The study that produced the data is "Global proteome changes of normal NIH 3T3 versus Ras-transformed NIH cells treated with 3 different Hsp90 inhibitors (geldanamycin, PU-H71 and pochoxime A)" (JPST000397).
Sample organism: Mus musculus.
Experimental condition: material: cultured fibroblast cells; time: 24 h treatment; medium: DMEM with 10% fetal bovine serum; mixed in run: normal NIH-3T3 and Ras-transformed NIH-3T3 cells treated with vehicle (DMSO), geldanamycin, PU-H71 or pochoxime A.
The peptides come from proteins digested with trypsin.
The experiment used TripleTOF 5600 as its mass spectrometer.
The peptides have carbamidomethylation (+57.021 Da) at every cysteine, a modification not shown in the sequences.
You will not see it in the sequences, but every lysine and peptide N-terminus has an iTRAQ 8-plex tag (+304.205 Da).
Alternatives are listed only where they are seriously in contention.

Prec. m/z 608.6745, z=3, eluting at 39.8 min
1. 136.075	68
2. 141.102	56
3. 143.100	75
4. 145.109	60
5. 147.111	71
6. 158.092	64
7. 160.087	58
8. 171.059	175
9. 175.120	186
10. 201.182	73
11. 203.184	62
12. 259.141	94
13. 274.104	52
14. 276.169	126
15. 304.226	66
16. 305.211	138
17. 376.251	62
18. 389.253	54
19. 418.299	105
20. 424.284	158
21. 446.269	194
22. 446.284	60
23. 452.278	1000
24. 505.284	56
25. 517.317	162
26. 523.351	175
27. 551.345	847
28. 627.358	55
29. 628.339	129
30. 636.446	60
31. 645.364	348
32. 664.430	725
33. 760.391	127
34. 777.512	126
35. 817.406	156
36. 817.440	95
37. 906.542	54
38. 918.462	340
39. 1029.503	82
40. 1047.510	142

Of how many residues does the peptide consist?
The peptide is 14 residues long.

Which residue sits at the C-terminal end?
Arginine [R].

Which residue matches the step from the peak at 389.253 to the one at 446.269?
A residue mass of 57.021, that of glycine (G), matches the observed gap of 57.016.

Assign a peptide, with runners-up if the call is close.
1. FVLLETGDQAGITR	secure, 99%

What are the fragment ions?
- y1, 175.120
- y2, 276.169
- y3, 389.253
- y4, 446.269
- y6, 645.364
- y7, 760.391
- y8, 817.406
- y9, 918.462
- y10, 1047.510
- b1, 452.278
- b2, 551.345
- b3, 664.430
- b4, 777.512
- b5, 906.542
- y1-NH3, 158.092
- y2-NH3, 259.141
- y6-H2O, 627.358
- y6-NH3, 628.339
- y10-H2O, 1029.503
- a1, 424.284
- a2, 523.351
- a3, 636.446
- internal TGD, 274.104
- cleaved tag, 305.211

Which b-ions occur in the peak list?
b1, b2, b3, b4 and b5.

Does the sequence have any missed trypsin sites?
None.

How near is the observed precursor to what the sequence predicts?
The calculated m/z equals 608.6771; accordingly, the error equals -4.3 ppm.

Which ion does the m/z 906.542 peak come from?
The peak at m/z 906.542 is assigned to b5, which represents the first 5 residues (FVLLE), charge 1+.